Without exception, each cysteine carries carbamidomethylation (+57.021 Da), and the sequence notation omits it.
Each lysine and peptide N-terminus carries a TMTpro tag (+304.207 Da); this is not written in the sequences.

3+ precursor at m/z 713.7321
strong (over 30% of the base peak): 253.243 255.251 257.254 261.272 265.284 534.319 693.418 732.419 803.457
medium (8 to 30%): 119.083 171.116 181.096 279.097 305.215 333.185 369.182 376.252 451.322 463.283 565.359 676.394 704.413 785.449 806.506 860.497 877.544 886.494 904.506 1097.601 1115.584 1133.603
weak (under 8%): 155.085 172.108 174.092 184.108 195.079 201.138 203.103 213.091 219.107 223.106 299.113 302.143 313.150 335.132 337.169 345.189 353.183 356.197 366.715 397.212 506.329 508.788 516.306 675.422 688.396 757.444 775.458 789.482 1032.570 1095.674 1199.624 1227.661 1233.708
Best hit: ASAPTATQTEALQNK [high, 99%]
Calculated monoisotopic mass: 2138.1828 Da
Precursor mass error: -3.9 ppm
Bonds covered: 13 of 14
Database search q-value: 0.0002
Observed mass: 2138.174 Da
Assigned peaks:
  451.322 y1
  565.359 y2
  693.418 y3
  806.506 y4
  877.544 y5
  376.252 b1
  463.283 b2
  534.319 b3
  732.419 b5
  803.457 b6
  904.506 b7
  1032.570 b8
  1133.603 b9
  676.394 y3-NH3
  789.482 y4-NH3
  516.306 b3-H2O
  785.449 b6-H2O
  886.494 b7-H2O
  1115.584 b9-H2O
  506.329 a3
  775.458 a6
  305.215 tag ion

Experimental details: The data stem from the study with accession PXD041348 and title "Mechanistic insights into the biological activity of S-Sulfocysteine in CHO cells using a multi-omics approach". The sample material stems from Cricetulus griseus. Sample conditions: run type: fraction series; strain: CHO-K1 GS; material: cells; extract: tryptic peptides, high pH reversed-phase fraction; fraction: fraction 2. Protease for the digest: trypsin. The instrument was timsTOF Pro.